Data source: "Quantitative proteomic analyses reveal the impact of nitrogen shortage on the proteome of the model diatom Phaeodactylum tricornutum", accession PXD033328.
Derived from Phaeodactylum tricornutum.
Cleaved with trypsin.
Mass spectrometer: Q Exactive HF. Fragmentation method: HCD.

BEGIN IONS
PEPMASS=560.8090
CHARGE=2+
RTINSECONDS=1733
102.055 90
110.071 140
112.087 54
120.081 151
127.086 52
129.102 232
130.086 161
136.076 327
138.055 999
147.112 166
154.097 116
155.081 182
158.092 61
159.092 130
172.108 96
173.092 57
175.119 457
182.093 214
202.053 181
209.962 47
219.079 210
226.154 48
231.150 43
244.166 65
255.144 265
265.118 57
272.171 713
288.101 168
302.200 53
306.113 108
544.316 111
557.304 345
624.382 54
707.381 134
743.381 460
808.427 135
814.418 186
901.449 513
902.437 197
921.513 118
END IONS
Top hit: QAITYLQQR, 0.99
PTMs: none
Formula: C49H81N15O15
Theoretical neutral mass: 1119.6037 Da
Bond coverage: 5 of 8
Order taken from the database: Q1-A2, L6-Q8
Assigned peaks: 112.087 imm(R-NH3); 136.076 imm(Y); 158.092 y1-NH3; 172.108 a2; 175.119 y1; 182.093 b2-H2O; 544.316 y4; 707.381 y5; 808.427 y6; 921.513 y7
Another precursor seems to contribute: AM(ox)SAWGVEPR (2+, m/z 560.27): 219.079 b2; 272.171 y2; 306.113 b3; 557.304 y5; 743.381 y6; 814.418 y7; 901.449 y8